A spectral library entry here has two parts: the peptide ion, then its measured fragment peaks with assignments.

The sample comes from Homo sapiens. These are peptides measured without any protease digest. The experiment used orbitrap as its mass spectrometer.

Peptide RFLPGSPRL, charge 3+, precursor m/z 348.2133
84.082 | 2 / 86.097 | 16 [L/I immonium] / 104.071 | 6 / 112.088 | 2 [R-NH3 immonium] / 120.082 | 2 [F immonium] / 122.082 | 2 /
128.071 | 1 / 129.103 | 2 / 132.102 | 1 [y1] / 136.062 | 4 / 137.097 | 2 / 143.118 | 1 /
154.123 | 41 / 155.082 | 1 / 157.109 | 2 / 172.134 | 7 / 193.132 | 2 [y3^2] / 196.134 | 23 /
211.133 | 21 / 213.331 | 2 / 215.139 | 1 / 228.160 | 23 / 229.144 | 8 / 231.098 | 2 /
235.120 | 4 / 237.135 | 1 / 246.171 | 16 / 248.138 | 1 / 254.161 | 2 / 257.143 | 1 /
259.156 | 1 / 270.171 | 100 / 271.166 | 42 / 276.183 | 7 [a2] / 289.038 | 1 / 290.138 | 1 /
330.248 | 3 / 349.936 | 2 / 359.208 | 1 / 368.232 | 2 [y3-NH3] / 385.256 | 10 [y3] / 389.267 | 15 [a3] /
398.216 | 2 [internal-GSPR] / 405.198 | 1 / 416.226 | 4 / 417.262 | 20 [b3] / 427.283 | 2 / 442.252 | 1 /
472.288 | 4 [y4] / 511.301 | 6 [y5-H2O] / 513.279 | 2 / 529.311 | 19 [y5] / 543.340 | 2 [a5] / 571.336 | 6 [b5] /
607.347 | 25 / 626.361 | 13 [y6]
Probability correct: 90%

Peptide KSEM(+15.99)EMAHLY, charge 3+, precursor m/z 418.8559
102.056 | 35 [E immonium] / 104.053 | 22 [M immonium] / 110.072 | 94 [H immonium] / 119.050 | 5 / 120.081 | 7 / 129.103 | 32 /
130.050 | 8 / 136.076 | 65 [Y immonium] / 165.055 | 21 / 166.062 | 7 / 167.082 | 6 / 173.129 | 15 /
181.110 | 15 / 182.082 | 28 [y1] / 191.608 | 6 / 192.077 | 21 / 206.098 | 11 / 209.104 | 100 /
213.125 | 6 / 214.611 | 10 / 216.135 | 11 [b2] / 223.156 | 8 / 247.617 | 6 / 251.151 | 20 /
256.622 | 7 / 259.076 | 7 / 270.619 | 16 / 277.086 | 9 / 279.133 | 11 / 295.166 | 14 [y2] /
309.156 | 6 / 322.188 | 45 [internal-AHL] / 327.168 | 8 [b3-H2O] / 328.150 | 6 [b3-NH3] / 340.145 | 34 [internal-MAH] / 345.178 | 32 [b3] /
385.843 | 5 / 395.241 | 6 / 400.987 | 6 / 410.202 | 7 / 417.185 | 6 / 423.184 | 8 /
426.188 | 6 / 428.215 | 44 [b4-CH4SO] / 432.226 | 23 [y3] / 434.705 | 6 / 440.189 | 12 / 448.699 | 6 /
451.174 | 15 / 453.229 | 11 [internal-MAHL] / 468.224 | 6 / 469.187 | 6 [internal-EMAH] / 492.212 | 22 [b4] / 503.265 | 38 [y4] /
557.257 | 13 [b5-CH4SO] / 564.259 | 5 / 593.261 | 7 [a5] / 603.247 | 9 [b5-H2O] / 621.257 | 34 [b5] / 634.300 | 11 [y5] /
636.266 | 25 / 724.296 | 5 / 742.304 | 5 / 759.333 | 7 [b7-CH4SO]
Probability correct: 99%

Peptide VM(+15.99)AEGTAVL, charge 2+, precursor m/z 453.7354
70.065 | 9 / 72.082 | 100 [V immonium] / 74.061 | 2 [T immonium] / 84.045 | 2 [E-H2O immonium] / 84.081 | 6 / 86.097 | 57 [L/I immonium] /
102.056 | 2 [E immonium] / 110.072 | 3 / 120.082 | 6 / 129.103 | 8 / 132.102 | 47 [y1] / 136.076 | 8 /
143.119 | 3 [internal-AV-CO] / 157.134 | 2 / 166.087 | 9 / 171.114 | 3 [internal-AV] / 173.130 | 2 / 212.104 | 2 /
213.306 | 2 / 213.330 | 3 / 219.080 | 8 [internal-M(+15.99)A] / 230.085 | 2 / 231.172 | 10 [y2] / 247.112 | 11 [b2] /
273.129 | 2 / 294.128 | 6 / 318.149 | 10 [b3] / 323.135 | 2 / 329.645 | 2 / 341.149 | 6 /
348.123 | 7 [internal-M(+15.99)AE] / 359.160 | 2 [internal-AEGT] / 389.186 | 2 / 401.188 | 2 / 405.144 | 3 [internal-M(+15.99)AEG] / 412.183 | 2 /
419.202 | 2 / 438.877 | 2 / 440.216 | 4 [b5-CH4SO] / 447.192 | 5 [b4] / 458.213 | 3 / 473.215 | 2 /
488.180 | 6 / 495.223 | 4 / 504.214 | 2 [b5] / 511.253 | 2 / 518.231 | 3 / 523.256 | 3 /
529.250 | 2 / 541.269 | 2 / 559.219 | 6 / 577.234 | 5 / 582.552 | 2 / 587.251 | 14 [b6-H2O] /
594.293 | 5 / 605.261 | 4 [b6] / 612.295 | 6 / 613.269 | 2 / 630.291 | 2 / 640.275 | 2 /
648.302 | 2 [a7] / 658.290 | 10 [b7-H2O] / 676.304 | 3 [b7] / 779.863 | 2
Probability correct: 99%

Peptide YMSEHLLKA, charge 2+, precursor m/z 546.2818
84.043 | 4 / 84.082 | 38 [K-NH3 immonium] / 86.097 | 28 [L/I immonium] / 88.040 | 4 / 101.072 | 4 / 102.056 | 4 [E immonium] /
104.053 | 3 [M immonium] / 110.072 | 19 [H immonium] / 118.087 | 3 / 119.050 | 3 / 120.081 | 10 / 129.103 | 65 /
136.076 | 100 [Y immonium] / 173.104 | 3 / 173.129 | 45 / 181.098 | 9 / 183.114 | 5 / 200.140 | 11 [y2-H2O] /
201.124 | 14 [y2-NH3] / 212.966 | 3 / 218.150 | 14 [y2] / 219.114 | 66 / 223.108 | 4 / 229.118 | 5 /
251.150 | 7 / 260.199 | 3 / 267.117 | 50 [a2] / 292.131 | 8 / 295.112 | 6 [b2] / 331.237 | 4 [y3] /
354.141 | 20 [a3] / 386.215 | 5 / 409.269 | 14 / 439.234 | 3 / 444.324 | 3 [y4] / 464.754 | 4 [y8^2] /
467.226 | 25 [internal-SEHL] / 485.284 | 78 / 507.318 | 4 / 518.334 | 22 / 527.859 | 10 / 528.232 | 29 /
552.317 | 4 / 563.885 | 3 / 570.279 | 3 / 580.312 | 22 / 581.377 | 7 [y5] / 584.270 | 4 /
598.266 | 9 / 600.312 | 5 / 648.247 | 5 [b5] / 708.403 | 5 / 711.349 | 13 / 726.422 | 3 /
728.372 | 9 / 733.346 | 3 / 761.330 | 7 [b6] / 797.451 | 23 [y7] / 846.433 | 3 / 874.430 | 3 [b7] /
891.431 | 13 / 928.498 | 6 [y8] / 1059.592 | 3 / 1206.637 | 9
Probability correct: 99%

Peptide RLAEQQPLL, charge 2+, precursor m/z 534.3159
84.045 | 12 [E-H2O immonium] / 84.082 | 3 / 86.097 | 31 [L/I immonium] / 88.040 | 2 / 101.072 | 12 [Q immonium] / 102.056 | 2 [E immonium] /
110.072 | 10 / 116.071 | 3 / 120.081 | 4 / 129.066 | 5 / 129.103 | 6 / 132.103 | 6 [y1] /
136.076 | 14 / 157.134 | 2 / 165.056 | 3 / 182.082 | 8 / 183.150 | 38 [internal-PL-CO] / 193.098 | 2 /
199.181 | 8 / 211.145 | 24 [internal-PL] / 213.022 | 2 / 223.156 | 6 / 227.176 | 2 [y2-H2O] / 245.187 | 6 [y2] /
251.152 | 4 / 257.126 | 2 [internal-QQ] / 270.193 | 3 [b2] / 285.672 | 2 / 290.664 | 4 [b5-H2O^2] / 299.670 | 24 [b5^2] /
308.183 | 18 / 341.230 | 12 [b3] / 351.132 | 3 / 354.694 | 2 [b6-H2O^2] / 355.186 | 4 [b6-NH3^2] / 363.699 | 13 [b6^2] /
371.243 | 2 / 389.714 | 2 / 402.694 | 3 / 411.702 | 3 / 412.226 | 5 [b7^2] / 470.273 | 20 [b4] /
479.189 | 8 / 487.300 | 6 / 508.289 | 2 / 570.338 | 3 [a5] / 580.322 | 2 [b5-H2O] / 591.325 | 4 /
598.333 | 27 [b5] / 615.362 | 9 / 655.327 | 3 / 681.371 | 2 / 683.472 | 26 / 691.350 | 3 /
698.396 | 40 [a6] / 708.378 | 3 [b6-H2O] / 709.361 | 5 [b6-NH3] / 716.310 | 2 / 726.391 | 100 [b6] / 816.470 | 7 /
891.514 | 2 / 908.528 | 4 [a8] / 936.526 | 3 [b8] / 967.546 | 2
Probability correct: 99%